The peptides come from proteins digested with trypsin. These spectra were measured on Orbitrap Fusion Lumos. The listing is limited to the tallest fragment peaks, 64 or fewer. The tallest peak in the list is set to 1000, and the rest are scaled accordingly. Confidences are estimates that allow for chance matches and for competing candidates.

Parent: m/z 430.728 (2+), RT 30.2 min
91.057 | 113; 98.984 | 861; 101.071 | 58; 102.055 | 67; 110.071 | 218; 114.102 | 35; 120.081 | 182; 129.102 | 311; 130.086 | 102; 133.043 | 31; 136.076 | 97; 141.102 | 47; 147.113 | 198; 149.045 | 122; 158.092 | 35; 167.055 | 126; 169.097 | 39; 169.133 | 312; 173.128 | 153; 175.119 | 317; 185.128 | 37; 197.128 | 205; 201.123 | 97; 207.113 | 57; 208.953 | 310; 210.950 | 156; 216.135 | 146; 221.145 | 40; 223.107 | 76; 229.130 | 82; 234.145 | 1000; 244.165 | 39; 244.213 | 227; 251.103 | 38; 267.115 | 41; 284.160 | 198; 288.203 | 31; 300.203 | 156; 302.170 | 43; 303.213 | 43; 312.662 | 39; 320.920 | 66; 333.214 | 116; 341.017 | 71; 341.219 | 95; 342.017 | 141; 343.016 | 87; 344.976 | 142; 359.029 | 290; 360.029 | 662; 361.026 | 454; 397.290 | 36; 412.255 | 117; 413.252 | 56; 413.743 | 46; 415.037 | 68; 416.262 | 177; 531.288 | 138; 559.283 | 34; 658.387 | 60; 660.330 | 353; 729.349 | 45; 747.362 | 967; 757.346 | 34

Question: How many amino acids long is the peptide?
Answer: Residues: 7.

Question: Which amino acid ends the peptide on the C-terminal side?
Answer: Arginine (R)

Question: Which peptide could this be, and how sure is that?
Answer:
- ISEDQIR (confidence 0.99)

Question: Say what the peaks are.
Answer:
747.36: y_6
660.33: y_5
175.12: y_1
416.26: y_3
173.13: a_2
531.29: y_4
201.12: b_2
102.06: E immonium
101.07: Q immonium
729.35: y_6-H2O
302.17: a_3
158.09: y_1-NH3
288.20: y_2

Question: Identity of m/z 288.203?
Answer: The ion y_2 accounts for m/z 288.203: the last 2 residues (IR), charge 1+.

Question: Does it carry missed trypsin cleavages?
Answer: No.